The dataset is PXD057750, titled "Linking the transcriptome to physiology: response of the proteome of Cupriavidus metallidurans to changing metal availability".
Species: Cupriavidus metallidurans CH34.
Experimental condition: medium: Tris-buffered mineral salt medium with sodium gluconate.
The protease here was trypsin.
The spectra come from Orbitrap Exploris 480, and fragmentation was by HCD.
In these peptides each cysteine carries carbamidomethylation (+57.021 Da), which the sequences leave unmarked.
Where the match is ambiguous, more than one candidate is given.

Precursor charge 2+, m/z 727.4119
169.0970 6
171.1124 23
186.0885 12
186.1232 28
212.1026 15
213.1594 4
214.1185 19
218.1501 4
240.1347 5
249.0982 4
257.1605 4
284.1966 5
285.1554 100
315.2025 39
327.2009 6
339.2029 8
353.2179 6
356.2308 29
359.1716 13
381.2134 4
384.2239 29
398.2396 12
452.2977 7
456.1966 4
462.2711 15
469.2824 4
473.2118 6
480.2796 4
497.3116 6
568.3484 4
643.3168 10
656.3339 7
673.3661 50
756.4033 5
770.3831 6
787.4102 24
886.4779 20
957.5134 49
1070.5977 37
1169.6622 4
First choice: VANVIAVNPNFPAK (prob. 0.99)
Calculated mass: 1452.8089 Da
Mass error: +0.2 ppm
Explained intensity: 91%
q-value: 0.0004
From protein: Extra-cytoplasmic Solute Receptor protein (bug, Q1LR19)
Position in protein: 126-139
Species: Cupriavidus metallidurans
Order not shown by the fragments: V1-A2, P9-N10, A13-K14
Labelled peaks:
  285.16 b(3)
  673.37 y(6)
  957.51 y(9)
  315.20 y(3)
  1070.60 y(10)
  384.22 b(4)
  356.23 a(4)
  186.12 int. NV-CO
  787.41 y(7)
  171.11 b(2)
  886.48 y(8)
  214.12 int. NV
  462.27 y(4)
  212.10 int. NP
  359.17 int. PNF
  398.24 int. ANVI
  186.09 int. AN
  656.33 y(6)-NH3
  770.38 y(7)-NH3
  169.10 int. PA
  327.20 int. NVI
  497.31 b(5)
  473.21 int. NPNF
  284.20 int. VIA
  218.15 y(2)
  257.16 a(3)
  480.28 b(5)-NH3
  568.35 b(6)
  213.16 int. VI
  1169.66 y(11)